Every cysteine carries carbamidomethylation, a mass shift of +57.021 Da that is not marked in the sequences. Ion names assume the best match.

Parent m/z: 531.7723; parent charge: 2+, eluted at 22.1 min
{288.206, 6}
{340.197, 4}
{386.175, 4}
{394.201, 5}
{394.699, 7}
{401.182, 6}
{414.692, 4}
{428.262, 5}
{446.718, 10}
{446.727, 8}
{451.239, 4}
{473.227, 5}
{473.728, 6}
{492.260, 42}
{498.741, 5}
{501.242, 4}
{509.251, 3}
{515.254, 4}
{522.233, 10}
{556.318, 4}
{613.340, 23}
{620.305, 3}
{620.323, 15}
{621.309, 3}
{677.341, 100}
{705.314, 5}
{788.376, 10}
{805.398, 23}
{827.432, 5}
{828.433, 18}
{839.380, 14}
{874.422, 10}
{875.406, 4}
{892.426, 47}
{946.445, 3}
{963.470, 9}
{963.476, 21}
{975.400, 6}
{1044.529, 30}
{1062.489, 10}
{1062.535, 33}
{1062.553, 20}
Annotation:
- 288.206: y(2)
- 428.262: y(4)-CH4SO
- 446.718: y(8)++
- 473.227: y(9)-H2O++
- 473.728: y(9)-NH3++
- 492.260: y(4)
- 556.318: y(5)-CH4SO
- 613.340: y(6)-CH4SO
- 620.323: y(5)
- 677.341: y(6)
- 788.376: y(7)-NH3
- 805.398: y(7)
- 828.433: y(8)-CH4SO
- 874.422: y(8)-H2O
- 875.406: y(8)-NH3
- 892.426: y(8)
- 946.445: y(9)-NH3
- 963.470: y(9)
- 1062.535: prec
Sequence: VASQGQGM[+15.9949]IR, 99%
Monoisotopic mass: 1061.5288 Da; Precursor error: +1.2 ppm; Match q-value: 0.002; Order not shown by the fragments: G7-M8, I9-R10

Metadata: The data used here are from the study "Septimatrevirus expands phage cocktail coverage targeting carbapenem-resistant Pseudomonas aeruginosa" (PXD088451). Digest: trypsin. Analysis was carried out on timsTOF HT.